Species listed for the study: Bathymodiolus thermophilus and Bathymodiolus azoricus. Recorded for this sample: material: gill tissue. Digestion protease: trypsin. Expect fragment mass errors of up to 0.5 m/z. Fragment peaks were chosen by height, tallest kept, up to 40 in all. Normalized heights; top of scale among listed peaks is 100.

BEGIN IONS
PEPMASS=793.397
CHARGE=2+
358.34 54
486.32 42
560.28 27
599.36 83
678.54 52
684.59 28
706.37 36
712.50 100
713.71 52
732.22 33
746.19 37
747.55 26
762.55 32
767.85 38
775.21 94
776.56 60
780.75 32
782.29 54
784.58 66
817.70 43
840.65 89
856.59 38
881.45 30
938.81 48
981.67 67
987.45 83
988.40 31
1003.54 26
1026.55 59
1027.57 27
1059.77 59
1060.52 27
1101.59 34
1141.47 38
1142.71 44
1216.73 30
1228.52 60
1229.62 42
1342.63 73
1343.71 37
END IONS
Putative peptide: SEDLDWQLLQNPK
P(correct): 99%
Close rivals: none close
Mods: none | Molecular formula: C70H108N18O24 | Monoisotopic mass: 1584.7784 Da | Bonds covered: 8 of 12 | Neutral mass: 1584.779 Da | Order not fixed by the main ion series: S1-L4, P12-K13
Marked peaks: 712.50: y6, 840.65: y7, 599.36: y5, 987.45: b8, 1342.63: b11, 784.58: precursor-H2O^2+, 1228.52: b10, 1026.55: y8, 358.34: y3, 486.32: y4, 1229.62: b10 isotope, 1141.47: y9, 746.19: b6, 1343.71: b11 isotope, 988.40: b8 isotope, 560.28: b5, 1027.57: y8 isotope